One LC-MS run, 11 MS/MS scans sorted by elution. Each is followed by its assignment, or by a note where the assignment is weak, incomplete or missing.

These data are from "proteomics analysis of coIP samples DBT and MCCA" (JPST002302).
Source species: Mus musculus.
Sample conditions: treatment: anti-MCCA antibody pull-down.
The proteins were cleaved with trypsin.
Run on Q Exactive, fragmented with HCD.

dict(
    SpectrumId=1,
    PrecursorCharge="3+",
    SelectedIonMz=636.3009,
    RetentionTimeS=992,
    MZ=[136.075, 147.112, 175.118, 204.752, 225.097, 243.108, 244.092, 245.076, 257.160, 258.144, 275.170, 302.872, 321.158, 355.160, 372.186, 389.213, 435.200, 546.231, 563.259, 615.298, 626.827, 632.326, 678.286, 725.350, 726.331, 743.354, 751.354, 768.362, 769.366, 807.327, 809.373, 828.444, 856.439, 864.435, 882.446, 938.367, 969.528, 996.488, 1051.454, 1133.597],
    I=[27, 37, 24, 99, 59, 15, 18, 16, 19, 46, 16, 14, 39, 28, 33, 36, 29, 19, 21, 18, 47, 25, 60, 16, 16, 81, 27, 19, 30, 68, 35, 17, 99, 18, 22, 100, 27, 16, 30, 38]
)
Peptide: KLEEDQIIMEDQNC[+71.0371]K
Confidence in the match: 0.90
Peak labels: 147.112 = y1, 243.108 = internal-QN, 244.092 = internal-DQ, 245.076 = internal-ED, 321.158 = y2, 435.200 = y3, 546.231 = y4-NH3, 563.259 = y4, 615.298 = b5, 678.286 = y5, 725.350 = b6-H2O, 726.331 = b6-NH3, 743.354 = b6, 807.327 = y6, 828.444 = a7, 856.439 = b7, 938.367 = y7, 969.528 = b8, 1051.454 = y8

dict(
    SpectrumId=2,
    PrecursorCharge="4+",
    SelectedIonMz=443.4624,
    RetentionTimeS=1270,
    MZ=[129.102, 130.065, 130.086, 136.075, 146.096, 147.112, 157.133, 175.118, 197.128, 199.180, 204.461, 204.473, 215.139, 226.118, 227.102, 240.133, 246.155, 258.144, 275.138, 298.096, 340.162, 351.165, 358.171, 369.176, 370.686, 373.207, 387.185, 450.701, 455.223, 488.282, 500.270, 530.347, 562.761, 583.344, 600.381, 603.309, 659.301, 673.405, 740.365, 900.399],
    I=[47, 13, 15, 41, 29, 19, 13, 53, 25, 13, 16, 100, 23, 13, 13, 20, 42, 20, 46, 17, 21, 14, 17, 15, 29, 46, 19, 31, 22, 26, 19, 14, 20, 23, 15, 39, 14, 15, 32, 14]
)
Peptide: KQ[+0.9840]ELEEIC[+57.0215]HDLEAR
Confidence in the match: 0.98
Peak labels: 175.118 = y1, 240.133 = b2-H2O, 246.155 = y2, 258.144 = b2, 358.171 = y3-NH3, 369.176 = b3-H2O, 370.686 = y6++, 387.185 = b3, 450.701 = y7++, 488.282 = y4, 500.270 = b4, 562.761 = y9-H2O++, 603.309 = y5, 740.365 = y6, 900.399 = y7

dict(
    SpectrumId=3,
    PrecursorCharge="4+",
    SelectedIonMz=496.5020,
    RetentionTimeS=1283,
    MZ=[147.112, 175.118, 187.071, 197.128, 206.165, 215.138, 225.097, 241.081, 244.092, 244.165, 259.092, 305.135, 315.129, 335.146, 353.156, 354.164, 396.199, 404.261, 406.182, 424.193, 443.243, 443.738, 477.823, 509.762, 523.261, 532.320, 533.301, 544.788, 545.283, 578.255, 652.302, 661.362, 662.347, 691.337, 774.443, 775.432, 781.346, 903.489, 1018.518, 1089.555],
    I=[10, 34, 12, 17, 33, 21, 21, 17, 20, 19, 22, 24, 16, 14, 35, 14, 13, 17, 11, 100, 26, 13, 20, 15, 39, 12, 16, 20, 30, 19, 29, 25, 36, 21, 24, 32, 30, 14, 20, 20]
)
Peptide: HSQAVEELADQ[+0.9840]LEQTKR
Confidence in the match: 0.65
Alternative assignments: HSQAVEELADQLEQ[+0.9840]TKR 0.30
Peak labels, assuming the first: 175.118 = y1, 187.071 = internal-AD, 225.097 = b2, 241.081 = internal-EE-H2O, 259.092 = internal-EE, 335.146 = b3-H2O, 353.156 = b3, 396.199 = a4, 404.261 = y3, 406.182 = b4-H2O, 424.193 = b4, 443.243 = y7-H2O++, 443.738 = y7-NH3++, 509.762 = y8++, 523.261 = b5, 532.320 = y4, 545.283 = y9++, 652.302 = b6, 661.362 = y5, 774.443 = y6, 781.346 = b7, 903.489 = y7, 1018.518 = y8, 1089.555 = y9

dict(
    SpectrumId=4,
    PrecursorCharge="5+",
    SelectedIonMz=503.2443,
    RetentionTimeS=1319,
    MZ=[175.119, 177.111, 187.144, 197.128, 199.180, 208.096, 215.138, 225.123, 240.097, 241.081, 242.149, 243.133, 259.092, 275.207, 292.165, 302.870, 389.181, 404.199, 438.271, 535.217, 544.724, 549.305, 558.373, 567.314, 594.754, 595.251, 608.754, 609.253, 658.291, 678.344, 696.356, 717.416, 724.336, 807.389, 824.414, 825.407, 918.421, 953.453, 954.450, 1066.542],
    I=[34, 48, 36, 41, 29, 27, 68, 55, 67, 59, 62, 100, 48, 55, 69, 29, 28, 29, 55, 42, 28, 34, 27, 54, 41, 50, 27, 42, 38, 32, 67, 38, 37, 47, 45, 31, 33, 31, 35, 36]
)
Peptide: LQQ[+0.9840]FFNHHM[+15.9949]FVLEQEEYKK
Confidence in the match: 0.40
Alternative assignments: LQQFFN[+0.9840]HHM[+15.9949]FVLEQEEYKK 0.35; LQQFFNHHM[+15.9949]FVLEQEEYKK selected as M+1 0.05; LQ[+0.9840]QFFNHHM[+15.9949]FVLEQEEYKK 0.05; anything else 0.15
Peak labels, assuming the first: 225.123 = b2-NH3, 242.149 = b2, 275.207 = y2, 404.199 = y6-NH3++, 438.271 = y3, 549.305 = y4-H2O, 567.314 = y4, 678.344 = y5-H2O, 696.356 = y5, 807.389 = y6-NH3, 824.414 = y6, 953.453 = y7, 954.450 = y7 13C, 1066.542 = y8

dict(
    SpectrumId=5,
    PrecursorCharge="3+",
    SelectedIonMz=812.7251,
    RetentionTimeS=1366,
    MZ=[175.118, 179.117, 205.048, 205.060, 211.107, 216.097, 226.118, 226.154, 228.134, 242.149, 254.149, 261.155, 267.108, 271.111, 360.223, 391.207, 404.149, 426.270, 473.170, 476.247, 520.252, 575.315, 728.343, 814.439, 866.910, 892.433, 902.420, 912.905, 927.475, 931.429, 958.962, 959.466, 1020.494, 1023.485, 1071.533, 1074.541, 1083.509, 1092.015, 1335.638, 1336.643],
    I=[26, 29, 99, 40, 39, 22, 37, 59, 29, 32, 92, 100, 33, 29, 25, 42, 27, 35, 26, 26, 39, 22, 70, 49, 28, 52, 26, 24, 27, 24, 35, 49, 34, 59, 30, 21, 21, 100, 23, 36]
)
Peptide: [+26.0157]-VQHELDEAEERADIAESQVNK
Confidence in the match: 0.40
Alternative assignments: anything else 0.60
Peak labels: 216.097 = internal-SQ, 226.154 = a2, 228.134 = internal-QV, 254.149 = b2, 261.155 = y2, 267.108 = internal-HE, 360.223 = y3, 391.207 = b3, 520.252 = b4, 575.315 = y5, 728.343 = y19+++, 866.910 = b15++, 902.420 = y16++, 931.429 = b16++, 958.962 = y17++, 959.466 = y17++ 13C, 1023.485 = y18++, 1074.541 = y10, 1092.015 = y19++

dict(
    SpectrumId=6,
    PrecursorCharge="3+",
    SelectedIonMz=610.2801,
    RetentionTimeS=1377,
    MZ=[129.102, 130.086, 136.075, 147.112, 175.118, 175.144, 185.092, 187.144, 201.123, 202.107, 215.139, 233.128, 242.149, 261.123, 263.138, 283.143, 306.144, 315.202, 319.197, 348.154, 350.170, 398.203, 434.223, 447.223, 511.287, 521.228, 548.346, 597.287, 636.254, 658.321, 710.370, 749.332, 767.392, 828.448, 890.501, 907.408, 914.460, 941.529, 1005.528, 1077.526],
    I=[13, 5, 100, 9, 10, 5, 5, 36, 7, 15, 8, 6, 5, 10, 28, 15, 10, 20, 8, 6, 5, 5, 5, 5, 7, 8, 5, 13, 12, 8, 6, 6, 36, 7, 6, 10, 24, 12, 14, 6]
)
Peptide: none found

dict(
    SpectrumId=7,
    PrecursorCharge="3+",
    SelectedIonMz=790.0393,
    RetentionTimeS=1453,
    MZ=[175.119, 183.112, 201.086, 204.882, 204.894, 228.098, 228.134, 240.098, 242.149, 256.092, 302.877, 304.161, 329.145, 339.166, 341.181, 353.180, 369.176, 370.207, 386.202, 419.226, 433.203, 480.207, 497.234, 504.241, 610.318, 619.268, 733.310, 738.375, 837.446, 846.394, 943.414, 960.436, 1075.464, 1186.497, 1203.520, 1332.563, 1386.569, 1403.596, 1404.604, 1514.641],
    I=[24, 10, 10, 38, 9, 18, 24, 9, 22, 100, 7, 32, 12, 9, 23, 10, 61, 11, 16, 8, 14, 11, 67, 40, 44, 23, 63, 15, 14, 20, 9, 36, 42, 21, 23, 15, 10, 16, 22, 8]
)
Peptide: [+26.0157]-NDLQLQVQAEQDNLNDAEER
Confidence in the match: 0.90
Peak labels: 175.119 = y1, 201.086 = internal-AE, 228.098 = a2, 228.134 = internal-QV, 242.149 = internal-LQ, 256.092 = b2, 304.161 = y2, 329.145 = internal-QAE, 341.181 = a3, 369.176 = b3, 370.207 = internal-QLQ, 433.203 = y3, 480.207 = b4-NH3, 497.234 = b4, 504.241 = y4, 610.318 = b5, 619.268 = y5, 733.310 = y6, 738.375 = b6, 837.446 = b7, 846.394 = y7, 943.414 = y8-NH3, 960.436 = y8, 1075.464 = y9, 1186.497 = y10-NH3, 1203.520 = y10, 1332.563 = y11, 1386.569 = y12-NH3, 1403.596 = y12, 1404.604 = y12 13C, 1514.641 = y13-NH3

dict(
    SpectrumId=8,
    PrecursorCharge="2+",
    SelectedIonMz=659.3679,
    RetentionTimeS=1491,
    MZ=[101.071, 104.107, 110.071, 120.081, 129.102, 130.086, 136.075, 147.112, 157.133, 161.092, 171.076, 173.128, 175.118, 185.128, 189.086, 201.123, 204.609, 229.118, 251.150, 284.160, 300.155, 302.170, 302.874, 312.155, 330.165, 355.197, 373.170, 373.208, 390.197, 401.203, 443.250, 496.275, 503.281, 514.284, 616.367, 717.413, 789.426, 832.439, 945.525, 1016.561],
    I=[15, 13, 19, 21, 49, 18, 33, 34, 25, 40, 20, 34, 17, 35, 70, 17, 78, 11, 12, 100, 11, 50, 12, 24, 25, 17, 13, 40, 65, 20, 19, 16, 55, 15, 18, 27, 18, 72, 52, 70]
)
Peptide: TSIAIDTIINQ[+0.9840]K
Confidence in the match: 0.90
Alternative assignments: TSIAIDTIIN[+0.9840]QK 0.05
Peak labels, assuming the first: 129.102 = y1-H2O, 130.086 = y1-NH3, 147.112 = y1, 157.133 = internal-IA-CO, 161.092 = a2, 171.076 = b2-H2O, 173.128 = internal-SI-CO, 185.128 = internal-IA, 189.086 = b2, 201.123 = internal-SI, 229.118 = internal-ID, 284.160 = b3-H2O, 300.155 = internal-AID, 302.170 = b3, 312.155 = internal-IDT-H2O, 330.165 = internal-IDT, 355.197 = b4-H2O, 373.170 = y3-NH3, 373.208 = b4, 390.197 = y3, 401.203 = internal-AIDT, 443.250 = internal-IDTI, 503.281 = y4, 616.367 = y5, 717.413 = y6, 832.439 = y7, 945.525 = y8, 1016.561 = y9

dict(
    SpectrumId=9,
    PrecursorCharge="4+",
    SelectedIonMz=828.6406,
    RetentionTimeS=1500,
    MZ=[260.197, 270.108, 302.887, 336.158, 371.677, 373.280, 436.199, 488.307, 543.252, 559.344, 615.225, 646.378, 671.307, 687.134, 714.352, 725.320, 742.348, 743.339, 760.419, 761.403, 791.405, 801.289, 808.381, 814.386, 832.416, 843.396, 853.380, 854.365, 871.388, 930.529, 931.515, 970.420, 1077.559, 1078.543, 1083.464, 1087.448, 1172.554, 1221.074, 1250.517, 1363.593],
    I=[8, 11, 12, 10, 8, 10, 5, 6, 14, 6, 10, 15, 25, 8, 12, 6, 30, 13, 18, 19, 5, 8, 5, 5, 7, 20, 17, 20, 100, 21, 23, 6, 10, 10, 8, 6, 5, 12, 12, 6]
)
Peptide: QREEQAEPDGTEDADKSAYLM[+15.9949]GLNSADLLK selected as M+1
Confidence in the match: 0.75
Alternative assignments: QREEQAEPDGTEDADKSAYLM[+15.9949]GLN[+0.9840]SADLLK 0.10; anything else 0.15
Peak labels, assuming the first: 260.197 = y2, 270.108 = internal-PDG, 336.158 = b5++, 371.677 = b6++, 373.280 = y3, 436.199 = b7++, 488.307 = y4, 543.252 = b4, 559.344 = y5, 615.225 = internal-PDGTED, 646.378 = y6, 671.307 = b5, 714.352 = a6, 725.320 = b6-NH3, 742.348 = b6, 760.419 = y7, 843.396 = a7, 853.380 = b7-H2O, 854.365 = b7-NH3, 871.388 = b7, 930.529 = y9, 970.420 = b18-H2O++, 1077.559 = y10, 1083.464 = b9

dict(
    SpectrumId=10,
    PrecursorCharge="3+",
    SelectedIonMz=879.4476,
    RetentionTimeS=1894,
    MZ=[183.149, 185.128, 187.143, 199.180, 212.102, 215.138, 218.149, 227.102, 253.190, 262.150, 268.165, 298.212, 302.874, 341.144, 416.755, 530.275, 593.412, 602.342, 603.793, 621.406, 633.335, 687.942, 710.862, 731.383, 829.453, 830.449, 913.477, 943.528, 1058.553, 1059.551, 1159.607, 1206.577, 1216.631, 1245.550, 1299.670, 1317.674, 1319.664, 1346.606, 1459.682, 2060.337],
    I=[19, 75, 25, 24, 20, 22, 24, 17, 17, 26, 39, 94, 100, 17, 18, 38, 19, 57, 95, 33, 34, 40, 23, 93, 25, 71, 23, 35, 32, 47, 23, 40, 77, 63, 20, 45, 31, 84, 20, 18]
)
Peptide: [+26.0157]-LQVEHPVTEM[+15.9949]ITGTDLVEWQLR
Confidence in the match: 0.80
Alternative assignments: anything else 0.20
Peak labels: 187.143 = internal-IT-CO, 215.138 = internal-IT, 268.165 = b2, 530.275 = b9++, 602.342 = y4, 603.793 = b10++, 633.335 = b5, 710.862 = b12++, 731.383 = y5, 829.453 = b7, 830.449 = y6, 913.477 = b8-NH3, 943.528 = y7, 1058.553 = y8, 1059.551 = b9, 1159.607 = y9, 1206.577 = b10, 1216.631 = y10, 1299.670 = y11-H2O, 1317.674 = y11, 1319.664 = b11

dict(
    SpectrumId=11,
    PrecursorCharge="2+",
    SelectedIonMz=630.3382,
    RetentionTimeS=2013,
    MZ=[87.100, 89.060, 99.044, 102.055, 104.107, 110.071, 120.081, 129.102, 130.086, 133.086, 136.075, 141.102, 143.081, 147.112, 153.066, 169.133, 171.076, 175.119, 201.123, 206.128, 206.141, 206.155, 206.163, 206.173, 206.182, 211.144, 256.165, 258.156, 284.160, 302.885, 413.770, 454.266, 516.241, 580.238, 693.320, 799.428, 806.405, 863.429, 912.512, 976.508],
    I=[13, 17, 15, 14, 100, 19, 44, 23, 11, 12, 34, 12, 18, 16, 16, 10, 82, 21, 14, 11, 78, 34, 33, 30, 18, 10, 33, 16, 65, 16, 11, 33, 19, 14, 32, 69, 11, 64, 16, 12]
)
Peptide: [+42.0106]-AGLLGLLEEM[+15.9949]R
Confidence in the match: 0.85
Alternative assignments: anything else 0.15
Peak labels: 102.055 = E immonium, 143.081 = a2, 153.066 = b2-H2O, 171.076 = b2, 175.119 = y1, 256.165 = a3, 258.156 = y2-CH4SO, 284.160 = b3, 454.266 = b5, 516.241 = y4-CH4SO, 580.238 = y4, 693.320 = y5, 799.428 = y7-CH4SO, 806.405 = y6, 863.429 = y7, 912.512 = y8-CH4SO, 976.508 = y8